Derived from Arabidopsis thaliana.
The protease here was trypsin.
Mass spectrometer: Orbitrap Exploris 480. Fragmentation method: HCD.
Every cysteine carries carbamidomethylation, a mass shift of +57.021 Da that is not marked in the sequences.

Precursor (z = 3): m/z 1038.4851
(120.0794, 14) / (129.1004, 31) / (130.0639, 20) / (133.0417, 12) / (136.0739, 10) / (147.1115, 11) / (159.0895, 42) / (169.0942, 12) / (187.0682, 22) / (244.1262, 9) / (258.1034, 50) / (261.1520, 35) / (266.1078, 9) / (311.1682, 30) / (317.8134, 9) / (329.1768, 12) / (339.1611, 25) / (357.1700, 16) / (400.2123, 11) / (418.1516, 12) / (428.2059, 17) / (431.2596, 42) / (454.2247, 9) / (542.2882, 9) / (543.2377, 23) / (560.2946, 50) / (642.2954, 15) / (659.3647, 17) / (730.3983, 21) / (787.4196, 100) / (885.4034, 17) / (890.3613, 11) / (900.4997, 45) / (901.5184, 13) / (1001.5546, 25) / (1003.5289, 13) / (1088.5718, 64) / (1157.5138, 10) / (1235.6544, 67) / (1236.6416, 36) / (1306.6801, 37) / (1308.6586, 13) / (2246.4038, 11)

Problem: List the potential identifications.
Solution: {"EGAVADVKDQGSCGSCWAFSTIGAVEGINK": 0.99}

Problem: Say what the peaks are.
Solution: 787.4196 y8, 1235.6544 y12, 1088.5718 y11, 560.2946 y5, 258.1034 b3, 900.4997 y9, 159.0895 W immonium, 431.2596 y4, 1306.6801 y13, 261.1520 y2, 129.1004 y1-H2O, 339.1611 b4-H2O, 1001.5546 y10, 543.2377 b6, 187.0682 b2, 730.3983 y7, 885.4034 b9, 659.3647 y6, 428.2059 b5, 357.1700 b4, 642.2954 b7, 120.0794 F immonium, 418.1516 int(CWA), 329.1768 a4, 133.0417 C(cam) immonium, 147.1115 y1, 400.2123 a5, 1157.5138 b12, 244.1262 y2-NH3, 542.2882 y5-H2O